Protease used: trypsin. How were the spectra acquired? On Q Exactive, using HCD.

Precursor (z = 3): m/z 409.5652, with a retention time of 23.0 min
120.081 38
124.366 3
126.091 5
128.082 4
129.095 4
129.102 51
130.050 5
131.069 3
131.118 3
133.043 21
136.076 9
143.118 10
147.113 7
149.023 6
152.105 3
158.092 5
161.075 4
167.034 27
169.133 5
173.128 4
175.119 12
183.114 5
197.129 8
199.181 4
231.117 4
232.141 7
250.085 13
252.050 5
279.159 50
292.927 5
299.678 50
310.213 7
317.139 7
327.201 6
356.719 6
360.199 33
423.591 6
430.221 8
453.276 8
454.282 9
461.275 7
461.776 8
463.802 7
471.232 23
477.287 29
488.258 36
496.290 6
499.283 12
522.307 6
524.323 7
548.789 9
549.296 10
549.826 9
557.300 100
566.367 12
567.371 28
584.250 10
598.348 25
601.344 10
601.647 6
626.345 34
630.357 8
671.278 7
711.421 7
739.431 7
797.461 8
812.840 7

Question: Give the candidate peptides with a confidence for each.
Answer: LC[+57.0215]RPVLQQGR (confident)

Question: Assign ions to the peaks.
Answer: 175.119 y1 | 232.141 y2 | 360.199 y3 | 488.258 y4 | 601.344 y5 | 797.461 y7 | 477.287 y8^2 | 557.300 y9^2 | 430.221 b3 | 626.345 b5 | 739.431 b6 | 158.092 y1-17 | 471.232 y4-17 | 548.789 y9-17^2 | 598.348 a5 | 310.213 int. PVL | 133.043 imm C(cam) | 549.296 y9-17^2 iso1

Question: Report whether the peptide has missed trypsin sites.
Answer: No missed sites.

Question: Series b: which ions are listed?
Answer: b3, b5 and b6.